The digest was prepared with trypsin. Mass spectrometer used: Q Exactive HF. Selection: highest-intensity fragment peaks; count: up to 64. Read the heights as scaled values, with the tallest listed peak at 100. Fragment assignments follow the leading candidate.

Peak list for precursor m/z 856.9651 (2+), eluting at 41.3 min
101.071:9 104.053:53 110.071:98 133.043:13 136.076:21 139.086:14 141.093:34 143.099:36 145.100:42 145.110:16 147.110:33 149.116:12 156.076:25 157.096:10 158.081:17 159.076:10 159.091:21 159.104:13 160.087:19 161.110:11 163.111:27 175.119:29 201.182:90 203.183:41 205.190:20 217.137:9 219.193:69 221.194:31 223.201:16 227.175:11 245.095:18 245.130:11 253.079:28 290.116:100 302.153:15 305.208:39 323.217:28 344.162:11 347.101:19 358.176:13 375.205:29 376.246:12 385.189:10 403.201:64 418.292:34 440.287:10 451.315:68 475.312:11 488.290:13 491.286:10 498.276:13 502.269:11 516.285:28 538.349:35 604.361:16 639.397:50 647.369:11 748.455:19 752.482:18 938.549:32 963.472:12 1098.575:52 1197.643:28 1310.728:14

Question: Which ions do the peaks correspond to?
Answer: 451.315 (y1); 538.349 (y2); 639.397 (y3); 752.482 (y4); 938.549 (y6); 1098.575 (y7); 1197.643 (y8); 1310.728 (y9); 159.076 (b2); 290.116 (b3); 403.201 (b4); 516.285 (b5); 385.189 (b4-H2O); 498.276 (b5-H2O); 375.205 (a4); 488.290 (a5); 302.153 (internal GMI); 347.101 (internal C(cam)GE); 104.053 (immonium M); 133.043 (immonium C(cam))

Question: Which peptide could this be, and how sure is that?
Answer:
1. TGMILVC(cam)GEITSK(itraq8) (99%)

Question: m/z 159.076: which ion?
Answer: mz=159.076; ion=b2; description=the first 2 residues (TG), charge 1+

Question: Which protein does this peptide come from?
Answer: S-adenosylmethionine synthase (C7M84_023930, A0A3R7MHS2), residues 70 to 82 (other genes whose proteins hold it: 1).

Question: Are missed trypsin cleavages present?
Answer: Missed sites: 0.

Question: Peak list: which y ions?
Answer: y1, y2, y3, y4, y6, y7, y8 and y9.